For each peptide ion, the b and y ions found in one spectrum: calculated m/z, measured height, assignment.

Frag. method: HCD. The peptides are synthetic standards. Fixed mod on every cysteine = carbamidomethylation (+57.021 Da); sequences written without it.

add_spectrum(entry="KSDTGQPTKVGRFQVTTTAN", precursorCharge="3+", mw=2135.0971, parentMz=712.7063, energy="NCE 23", msms=[
    (133.061, 67, "y1+"),
    (204.098, 27, "y2+"),
    (305.146, 9, "y3+"),
    (331.161, 3, "b3+"),
    (406.193, 6, "y4+"),
    (507.241, 6, "y5+"),
    (521.780, 6, "b10++"),
    (606.309, 3, "y6+"),
    (617.289, 9, "b6+"),
    (765.905, 12, "b14++"),
    (815.439, 36, "b15++"),
    (865.963, 27, "b16++"),
    (903.479, 12, "y17++"),
    (916.487, 33, "b17++"),
    (960.992, 6, "y18++"),
    (967.010, 45, "b18++"),
    (1002.529, 100, "b19++"),
    (1004.508, 18, "y19++")
])

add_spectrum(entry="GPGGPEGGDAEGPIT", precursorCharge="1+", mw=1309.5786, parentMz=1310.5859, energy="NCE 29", msms=[
    (155.081, 4, "b2+"),
    (212.103, 2, "b3+"),
    (269.124, 4, "b4+"),
    (330.202, 12, "y3+"),
    (366.177, 6, "b5+"),
    (387.224, 15, "y4+"),
    (495.220, 27, "b6+"),
    (516.266, 4, "y5+"),
    (552.241, 20, "b7+"),
    (587.304, 4, "y6+"),
    (609.263, 17, "b8+"),
    (724.290, 65, "b9+"),
    (795.327, 31, "b10+"),
    (816.373, 19, "y9+"),
    (924.369, 100, "b11+"),
    (981.391, 37, "b12+"),
    (1042.469, 37, "y11+"),
    (1078.444, 5, "b13+"),
    (1099.490, 21, "y12+"),
    (1156.512, 21, "y13+"),
    (1191.528, 79, "b14+"),
    (1253.564, 12, "y14+")
])

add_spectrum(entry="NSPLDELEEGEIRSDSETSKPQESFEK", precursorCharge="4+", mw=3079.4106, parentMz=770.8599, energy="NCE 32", msms=[
    (147.113, 30, "y1+"),
    (202.082, 37, "b2+"),
    (276.155, 8, "y2+"),
    (299.135, 12, "b3+"),
    (423.224, 8, "y3+"),
    (432.709, 29, "y7++"),
    (437.214, 3, "y11+++"),
    (496.756, 9, "y8++"),
    (510.256, 14, "y4+"),
    (590.796, 10, "y10++"),
    (623.306, 10, "y16+++"),
    (639.298, 13, "y5+"),
    (685.327, 13, "y18+++"),
    (698.833, 14, "y12++"),
    (728.341, 17, "y19+++"),
    (767.357, 10, "y6+"),
    (769.373, 2, "b7+"),
    (772.028, 12, "b21+++"),
    (785.373, 4, "b14++"),
    (809.050, 24, "y21+++"),
    (852.065, 17, "y22+++"),
    (864.410, 100, "y7+"),
    (877.913, 7, "y15++"),
    (890.407, 55, "y23+++"),
    (898.415, 2, "b8+"),
    (928.102, 24, "y24+++"),
    (934.455, 10, "y16++"),
    (960.452, 45, "y25+++"),
    (992.505, 8, "y8+"),
    (1027.487, 21, "y18++"),
    (1079.537, 8, "y9+"),
    (1092.009, 19, "y19++"),
    (1156.530, 33, "y20++"),
    (1157.538, 21, "b21++"),
    (1180.584, 4, "y10+"),
    (1213.072, 14, "y21++"),
    (1277.593, 8, "y22++"),
    (1326.606, 6, "b12+"),
    (1335.107, 18, "y23++"),
    (1391.649, 6, "y24++"),
    (1396.659, 2, "y12+")
])

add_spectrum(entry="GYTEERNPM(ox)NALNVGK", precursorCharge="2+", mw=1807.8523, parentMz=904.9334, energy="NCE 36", msms=[
    (147.113, 25, "y1+"),
    (204.134, 100, "y2+"),
    (221.092, 12, "b2+"),
    (303.203, 52, "y3+"),
    (322.140, 5, "b3+"),
    (417.246, 44, "y4+"),
    (530.330, 14, "y5+"),
    (547.732, 4, "b9++"),
    (601.367, 6, "y6+"),
    (604.754, 14, "b10++"),
    (640.272, 40, "b11++"),
    (736.326, 19, "b6+"),
    (850.369, 55, "b7+"),
    (947.422, 5, "b8+"),
    (1094.457, 13, "b9+"),
    (1279.537, 11, "b11+"),
    (1392.621, 11, "b12+")
])

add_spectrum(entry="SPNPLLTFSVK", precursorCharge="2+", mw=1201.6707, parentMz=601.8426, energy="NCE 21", msms=[
    (147.113, 5, "y1+"),
    (185.092, 32, "b2+"),
    (246.181, 2, "y2+"),
    (299.135, 19, "b3+"),
    (333.213, 4, "y3+"),
    (396.188, 2, "b4+"),
    (452.779, 16, "y8++"),
    (480.282, 7, "y4+"),
    (509.272, 6, "b5+"),
    (509.800, 98, "y9++"),
    (558.327, 40, "y10++"),
    (581.329, 20, "y5+"),
    (622.356, 8, "b6+"),
    (694.413, 15, "y6+"),
    (723.404, 2, "b7+"),
    (807.497, 8, "y7+"),
    (870.472, 1, "b8+"),
    (904.550, 100, "y8+"),
    (1018.593, 34, "y9+"),
    (1056.572, 1, "b10+")
])

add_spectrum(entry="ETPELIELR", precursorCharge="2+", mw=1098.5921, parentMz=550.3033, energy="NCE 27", msms=[
    (175.119, 1, "y1+"),
    (231.098, 4, "b2+"),
    (288.203, 5, "y2+"),
    (417.246, 11, "y3+"),
    (435.258, 100, "y7++"),
    (485.782, 2, "y8++"),
    (530.330, 13, "y4+"),
    (643.414, 17, "y5+"),
    (772.456, 8, "y6+"),
    (869.509, 29, "y7+")
])

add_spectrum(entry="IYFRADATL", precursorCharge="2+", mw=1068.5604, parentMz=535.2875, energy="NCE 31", msms=[
    (132.102, 46, "y1+"),
    (233.150, 34, "y2+"),
    (277.155, 18, "b2+"),
    (383.698, 7, "b6++"),
    (469.740, 5, "b8++"),
    (490.251, 6, "y5+"),
    (646.352, 9, "y6+"),
    (651.361, 6, "b5+"),
    (766.388, 41, "b6+"),
    (793.420, 100, "y7+"),
    (837.425, 87, "b7+"),
    (938.473, 68, "b8+"),
    (956.484, 61, "y8+")
])

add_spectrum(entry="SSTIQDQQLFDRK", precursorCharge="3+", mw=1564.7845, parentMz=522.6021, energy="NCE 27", msms=[
    (147.113, 1, "y1+"),
    (152.111, 2, "y2++"),
    (175.071, 24, "b2+"),
    (276.119, 6, "b3+"),
    (283.158, 2, "y4++"),
    (303.214, 12, "y2+"),
    (339.700, 2, "y5++"),
    (389.203, 2, "b4+"),
    (403.730, 1, "y6++"),
    (418.241, 5, "y3+"),
    (467.759, 8, "y7++"),
    (517.262, 4, "b5+"),
    (525.272, 21, "y8++"),
    (565.309, 15, "y4+"),
    (589.302, 100, "y9++"),
    (645.844, 69, "y10++"),
    (678.393, 8, "y5+"),
    (696.367, 85, "y11++"),
    (739.884, 15, "y12++"),
    (806.452, 3, "y6+"),
    (934.510, 3, "y7+"),
    (1049.537, 4, "y8+"),
    (1177.596, 3, "y9+")
])

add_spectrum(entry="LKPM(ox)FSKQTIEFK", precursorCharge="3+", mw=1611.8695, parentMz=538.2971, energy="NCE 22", msms=[
    (242.186, 14, "b2+"),
    (294.181, 6, "y2+"),
    (660.355, 6, "b11++"),
    (686.352, 100, "y11++")
])

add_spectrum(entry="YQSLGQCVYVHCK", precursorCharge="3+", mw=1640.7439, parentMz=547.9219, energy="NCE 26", msms=[
    (292.129, 24, "b2+"),
    (307.143, 6, "y2+"),
    (353.671, 2, "y5++"),
    (379.161, 3, "b3+"),
    (444.202, 8, "y3+"),
    (483.220, 4, "y7++"),
    (543.271, 7, "y4+"),
    (547.250, 3, "y8++"),
    (575.760, 20, "y9++"),
    (632.302, 11, "y10++"),
    (675.818, 100, "y11++"),
    (677.325, 1, "b6+"),
    (706.334, 18, "y5+"),
    (739.848, 8, "y12++"),
    (805.403, 6, "y6+"),
    (837.356, 2, "b7+"),
    (965.433, 6, "y7+"),
    (1150.513, 4, "y9+")
])

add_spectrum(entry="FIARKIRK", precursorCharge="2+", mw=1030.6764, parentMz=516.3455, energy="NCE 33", msms=[
    (147.113, 18, "y1+"),
    (261.160, 31, "b2+"),
    (303.214, 6, "y2+"),
    (386.269, 9, "y6++"),
    (416.298, 16, "y3+"),
    (442.811, 7, "y7++"),
    (443.293, 100, "b7++"),
    (488.298, 13, "b4+"),
    (544.393, 29, "y4+"),
    (616.393, 17, "b5+"),
    (729.477, 35, "b6+")
])